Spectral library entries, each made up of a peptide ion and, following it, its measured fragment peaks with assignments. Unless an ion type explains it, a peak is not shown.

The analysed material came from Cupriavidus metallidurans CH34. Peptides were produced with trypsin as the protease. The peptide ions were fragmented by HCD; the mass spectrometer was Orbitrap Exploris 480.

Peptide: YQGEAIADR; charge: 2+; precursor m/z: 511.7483
- 136.076   100 imm(Y)
- 175.119   36 y1
- 258.108   6 GEA internal
- 292.129   9 b2
- 361.183   11 y3
- 421.212   8 y8-H2O++
- 474.270   7 y4
- 545.306   13 y5
- 674.349   6 y6
- 731.367   62 y7
- 842.401   14 y8-NH3
Probability: 99%

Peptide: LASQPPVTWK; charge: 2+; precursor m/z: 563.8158
- 129.102   11 y1-H2O
- 130.086   7 y1-NH3
- 147.113   9 y1
- 157.133   35 a2
- 159.076   5 AS internal
- 173.128   3 VT-CO internal
- 185.128   37 b2
- 198.087   5 SQ-H2O internal
- 201.124   6 VT internal
- 216.098   20 SQ internal
- 254.150   4 b3-H2O
- 272.158   4 b3
- 294.181   8 PPV internal
- 333.190   6 y2
- 364.210   13 y6++
- 395.229   10 PPVT internal
- 419.235   5 y7-H2O++
- 434.239   12 y3
- 581.304   4 PPVTW internal
- 630.361   17 y5
- 709.401   9 y6-H2O
- 727.413   100 y6
- 838.449   7 y7-NH3
- 942.507   8 y8
- 1013.536   4 y9
Probability: 99%

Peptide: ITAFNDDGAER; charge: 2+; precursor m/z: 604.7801
- 145.097   13 TA-CO internal
- 158.092   9 y1-NH3
- 173.092   21 TA internal
- 175.118   58 y1
- 187.144   59 a2
- 191.118   22 AF-CO internal
- 197.128   60 b2-H2O
- 215.139   34 b2
- 219.113   12 AF internal
- 230.077   8 ND internal
- 268.167   37 b3-H2O
- 432.218   62 y4
- 547.244   43 y5
- 662.270   34 y6
- 776.318   78 y7
- 923.383   69 y8
- 994.420   100 y9
- 1095.460   47 y10
Probability: 99%

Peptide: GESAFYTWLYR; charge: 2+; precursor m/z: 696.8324
- 159.076   57 a2
- 159.092   83 imm(W)
- 175.119   98 y1
- 187.071   74 b2
- 256.093   54 b3-H2O
- 274.103   24 b3
- 327.128   25 b4-H2O
- 338.183   19 y2
- 451.266   19 y3
- 637.341   29 y4
- 738.393   90 y5
- 901.456   100 y6
- 1048.525   88 y7
- 1119.555   35 y8
- 1206.591   47 y9
Probability: 99%